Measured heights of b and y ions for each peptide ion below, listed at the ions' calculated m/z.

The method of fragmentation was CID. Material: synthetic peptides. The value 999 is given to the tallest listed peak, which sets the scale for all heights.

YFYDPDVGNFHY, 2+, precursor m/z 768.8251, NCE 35
311.14 349 b2
319.14 13 y2
426.19 42 y7^2+
466.21 31 y3
474.20 182 b3
474.71 182 y8^2+
532.23 14 y9^2+
580.25 31 y4
589.23 440 b4
613.76 80 y10^2+
637.27 255 y5
678.29 57 b11^2+
686.28 17 b5
687.29 42 y11^2+
736.34 91 y6
801.31 35 b6
851.37 34 y7
900.38 178 b7
948.42 999 y8
957.40 21 b8
1063.45 337 y9
1071.44 19 b9
1218.51 11 b10
1226.51 533 y10
1355.57 2 b11
1373.58 14 y11

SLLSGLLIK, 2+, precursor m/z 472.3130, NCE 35
147.11 16 y1
201.12 348 b2
260.20 25 y2
272.20 1 y5^2+
314.21 140 b3
315.71 1 y6^2+
372.25 105 y7^2+
373.28 30 y3
401.24 66 b4
428.80 13 y8^2+
458.26 7 b5
486.36 13 y4
543.39 148 y5
571.34 15 b6
630.42 459 y6
684.43 29 b7
743.50 999 y7
797.51 60 b8
856.59 2 y8

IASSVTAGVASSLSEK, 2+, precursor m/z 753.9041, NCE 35
272.16 24 b3
276.16 25 y2
359.19 22 b4
363.19 140 y3
439.23 7 y9^2+
458.26 149 b5
476.27 97 y4
525.28 89 y11^2+
559.31 46 b6
563.30 236 y5
618.33 28 y13^2+
630.35 164 b7
650.34 479 y6
661.84 74 y14^2+
687.37 58 b8
697.36 52 y15^2+
721.37 724 y7
786.44 120 b9
820.44 209 y8
857.47 154 b10
877.46 999 y9
944.50 68 b11
948.50 384 y10
1031.54 39 b12
1049.55 936 y11
1144.62 40 b13
1148.62 68 y12
1231.65 18 b14
1235.65 57 y13
1322.68 75 y14
1360.70 29 b15
1393.72 5 y15

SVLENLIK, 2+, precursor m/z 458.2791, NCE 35
147.11 21 y1
187.11 234 b2
244.17 1 y4^2+
260.20 25 y2
300.19 40 b3
308.69 1 y5^2+
365.23 102 y6^2+
373.28 7 y3
414.76 7 y7^2+
429.23 16 b4
487.32 29 y4
543.28 3 b5
616.37 131 y5
656.36 18 b6
729.45 999 y6
769.45 32 b7
828.52 2 y7

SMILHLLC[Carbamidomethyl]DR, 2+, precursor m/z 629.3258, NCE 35
219.08 169 b2
290.15 36 y2
291.66 1 b5^2+
332.16 274 b3
348.20 1 b6^2+
407.21 328 y6^2+
445.25 72 b4
450.18 244 y3
463.75 263 y7^2+
520.29 354 y8^2+
542.27 3 b9^2+
563.26 569 y4
582.31 278 b5
585.81 44 y9^2+
676.34 667 y5
695.39 343 b6
808.47 171 b7
813.40 999 y6
926.49 408 y7
968.51 39 b8
1039.57 107 y8
1083.53 154 b9
1170.61 1 y9

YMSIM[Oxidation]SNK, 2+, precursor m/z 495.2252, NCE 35
147.11 5 y1
248.12 1 y4^2+
261.16 8 y2
295.11 210 b2
304.66 1 y5^2+
348.17 39 y6^2+
348.19 39 y3
382.14 29 b3
413.69 15 y7^2+
608.31 50 y5
642.26 25 b5
695.34 999 y6
729.29 8 b6
826.38 50 y7
843.34 9 b7

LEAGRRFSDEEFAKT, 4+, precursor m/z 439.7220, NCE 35
160.10 2 y3^2+
228.47 1 b6^3+
233.64 156 y4^2+
243.13 85 b2
248.16 44 y2
277.49 1 b7^3+
298.16 12 y5^2+
306.50 1 b8^3+
314.17 4 b3
319.20 203 y3
342.20 1 b6^2+
344.85 105 b9^3+
362.68 2 y6^2+
371.19 2 b4
387.86 230 b10^3+
410.53 10 y10^3+
415.74 54 b7^2+
420.19 2 y7^2+
430.87 999 b11^3+
459.25 10 b8^2+
463.71 1 y8^2+
466.27 496 y4
479.90 47 b12^3+
481.57 10 y12^3+
503.58 11 b13^3+
505.25 380 y13^3+
516.76 90 b9^2+
527.29 2 b5
537.24 9 y9^2+
546.27 45 b14^3+
548.27 236 y14^3+
581.29 370 b10^2+
595.31 50 y5
645.81 934 b11^2+
693.34 1 y11^2+
719.34 28 b12^2+
724.35 12 y6
754.86 109 b13^2+
830.46 1 b7
839.38 1 y7
926.41 1 y8

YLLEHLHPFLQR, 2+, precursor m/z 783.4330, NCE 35
277.15 49 b2
303.18 27 y2
385.22 17 b6^2+
390.24 29 b3
399.22 26 y6^2+
416.26 54 y3
502.27 70 b8^2+
519.28 40 b4
524.30 200 y8^2+
563.33 59 y4
575.81 6 b9^2+
588.82 60 y9^2+
632.35 18 b10^2+
645.36 259 y10^2+
656.34 252 b5
660.38 999 y5
696.38 52 b11^2+
701.90 64 y11^2+
769.42 496 b6
797.44 767 y6
906.48 535 b7
910.53 271 y7
1003.54 18 b8
1047.58 220 y8
1150.60 39 b9
1176.63 77 y9
1263.69 38 b10
1289.71 24 y10
1391.75 52 b11
1402.80 3 y11

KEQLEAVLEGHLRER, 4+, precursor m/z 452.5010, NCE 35
154.09 1 y3^3+
175.12 32 y1
191.79 1 y4^3+
230.63 2 y3^2+
237.47 1 y5^3+
250.15 2 b4^2+
256.48 5 y6^3+
258.14 11 b2
287.18 9 y4^2+
299.49 5 y7^3+
304.16 5 y2
314.67 54 b5^2+
337.19 265 y8^3+
350.19 101 b6^2+
355.71 34 y5^2+
370.21 204 y9^3+
384.22 405 y6^2+
386.20 54 b3
393.89 169 y10^3+
399.72 87 b7^2+
412.22 2 b11^3+
436.91 27 y11^3+
448.74 1 y7^2+
456.26 4 b8^2+
460.26 2 y3
474.60 16 y12^3+
499.29 136 b4
501.95 1 b13^3+
505.28 999 y8^2+
517.29 5 y13^3+
520.78 19 b9^2+
549.30 6 b10^2+
554.81 285 y9^2+
560.30 33 y14^3+
573.35 4 y4
590.33 374 y10^2+
617.82 5 b11^2+
628.33 145 b5
654.85 62 y11^2+
674.37 1 b12^2+
699.37 321 b6
710.41 1 y5
711.40 4 y12^2+
752.42 1 b13^2+
767.43 2 y6
775.43 3 y13^2+
798.44 138 b7
896.47 1 y7
911.52 8 b8
1009.55 1 y8
1040.56 1 b9

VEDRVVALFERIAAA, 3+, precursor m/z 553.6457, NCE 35
161.09 18 y2
229.12 3 b2
232.13 7 y3
250.63 1 b4^2+
300.16 1 b5^2+
344.15 1 b3
345.21 8 y4
349.70 7 b6^2+
385.21 9 b7^2+
389.22 27 y7^2+
441.76 47 b8^2+
445.76 11 y8^2+
481.28 7 y9^2+
500.25 106 b4
501.31 37 y5
515.29 47 b9^2+
530.81 4 y10^2+
579.81 11 b10^2+
580.35 11 y11^2+
599.31 3 b5
630.36 32 y6
657.86 40 b11^2+
658.40 40 y12^2+
698.38 7 b6
714.40 122 b12^2+
715.91 35 y13^2+
749.92 999 b13^2+
769.42 15 b7
777.43 49 y7
780.43 2 y14^2+
785.44 327 b14^2+
882.50 16 b8
890.51 5 y8
961.55 5 y9
1029.57 1 b9
1060.61 1 y10
1158.62 1 b10

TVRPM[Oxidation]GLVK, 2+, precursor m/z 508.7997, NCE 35
147.11 104 y1
201.12 33 b2
246.18 153 y2
282.16 2 y5^2+
301.16 3 b5^2+
330.69 19 y6^2+
357.22 154 b3
359.27 19 y3
386.21 316 b7^2+
408.74 68 y7^2+
416.29 72 y4
435.75 212 b8^2+
458.28 59 y8^2+
563.32 6 y5
601.31 54 b5
658.33 78 b6
660.37 186 y6
771.42 503 b7
816.48 72 y7
870.49 999 b8